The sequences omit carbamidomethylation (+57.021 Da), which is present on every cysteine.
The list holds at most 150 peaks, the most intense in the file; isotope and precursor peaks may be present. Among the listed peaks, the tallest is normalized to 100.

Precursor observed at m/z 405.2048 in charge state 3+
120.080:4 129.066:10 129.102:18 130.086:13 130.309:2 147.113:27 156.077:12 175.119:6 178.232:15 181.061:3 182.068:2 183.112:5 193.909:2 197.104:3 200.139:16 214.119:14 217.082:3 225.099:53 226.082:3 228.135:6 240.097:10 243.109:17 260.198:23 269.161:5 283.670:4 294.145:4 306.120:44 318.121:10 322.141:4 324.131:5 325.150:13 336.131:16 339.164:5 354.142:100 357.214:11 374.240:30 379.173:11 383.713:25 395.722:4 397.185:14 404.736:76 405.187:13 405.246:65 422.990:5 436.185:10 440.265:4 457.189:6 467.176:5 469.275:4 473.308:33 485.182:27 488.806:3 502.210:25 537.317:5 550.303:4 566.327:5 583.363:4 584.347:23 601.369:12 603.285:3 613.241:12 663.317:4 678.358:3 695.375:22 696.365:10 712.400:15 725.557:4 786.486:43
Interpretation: HSEMQQVNLK
Probability: 99%
Mods: none
Elemental formula: C50H84N16O17S
Explained intensity: 46%
Bonds covered: 8 of 9
Residues the ladder does not order: H1-S2
Peak labels: 147.113: y1, 260.198: y2, 374.240: y3, 473.308: y4, 601.369: y5, 225.099: b2, 354.142: b3, 485.182: b4, 613.241: b5, 129.102: y1-H2O, 130.086: y1-NH3, 357.214: y3-NH3, 584.347: y5-NH3, 712.400: y6-NH3, 336.131: b3-H2O, 467.176: b4-H2O, 197.104: a2, 457.189: a4, 200.139: internal QV-CO, 214.119: internal VN, 217.082: internal SE, 228.135: internal QV

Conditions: Organisms in this study: Spodoptera frugiperda and Trichoplusia ni. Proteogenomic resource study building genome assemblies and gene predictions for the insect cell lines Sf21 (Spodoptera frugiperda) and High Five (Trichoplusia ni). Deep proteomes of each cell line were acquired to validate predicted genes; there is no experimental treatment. Sample conditions: strain: High Five; material: cells; extract: tryptic peptides, high pH reversed-phase prefractionated; method: MaxQuant Andromeda peak list, HCD FTMS. Proteolysis was carried out with trypsin. Where isotope peaks gave a fragment's charge, it was converted to its singly charged m/z.